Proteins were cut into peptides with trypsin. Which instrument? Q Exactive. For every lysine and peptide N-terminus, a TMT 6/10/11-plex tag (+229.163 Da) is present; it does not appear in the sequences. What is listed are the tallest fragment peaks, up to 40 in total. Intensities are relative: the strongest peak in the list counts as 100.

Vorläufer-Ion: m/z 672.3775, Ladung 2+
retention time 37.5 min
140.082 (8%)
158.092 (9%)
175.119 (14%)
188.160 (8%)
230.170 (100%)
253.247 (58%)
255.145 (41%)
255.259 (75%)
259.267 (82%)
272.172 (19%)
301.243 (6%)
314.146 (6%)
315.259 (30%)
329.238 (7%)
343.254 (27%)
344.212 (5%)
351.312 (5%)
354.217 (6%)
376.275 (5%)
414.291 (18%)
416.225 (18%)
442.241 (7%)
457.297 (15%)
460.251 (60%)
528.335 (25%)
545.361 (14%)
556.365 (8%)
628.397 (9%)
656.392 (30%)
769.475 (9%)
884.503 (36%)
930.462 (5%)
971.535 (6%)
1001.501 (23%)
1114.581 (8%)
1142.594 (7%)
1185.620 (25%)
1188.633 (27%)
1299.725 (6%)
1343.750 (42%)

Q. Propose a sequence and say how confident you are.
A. IANQLDSTPR
Probability: 99%

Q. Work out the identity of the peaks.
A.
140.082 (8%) [none]
158.092 (9%) [y1-17]
175.119 (14%) [y1]
188.160 (8%) [none]
230.170 (100%) [intact tag]
253.247 (58%) [none]
255.145 (41%) [y2-17]
255.259 (75%) [none]
259.267 (82%) [none]
272.172 (19%) [y2]
301.243 (6%) [none]
314.146 (6%) [internal ANQ]
315.259 (30%) [a1]
329.238 (7%) [none]
343.254 (27%) [b1]
344.212 (5%) [none]
351.312 (5%) [none]
354.217 (6%) [none]
376.275 (5%) [none]
414.291 (18%) [b2]
416.225 (18%) [none]
442.241 (7%) [y4-18]
457.297 (15%) [none]
460.251 (60%) [y4]
528.335 (25%) [b3]
545.361 (14%) [none]
556.365 (8%) [none]
628.397 (9%) [a4]
656.392 (30%) [b4]
769.475 (9%) [b5]
884.503 (36%) [b6]
930.462 (5%) [y8]
971.535 (6%) [b7]
1001.501 (23%) [y9]
1114.581 (8%) [none]
1142.594 (7%) [none]
1185.620 (25%) [none]
1188.633 (27%) [none]
1299.725 (6%) [none]
1343.750 (42%) [precursor]

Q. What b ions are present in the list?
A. b1, b2, b3, b4, b5, b6 and b7.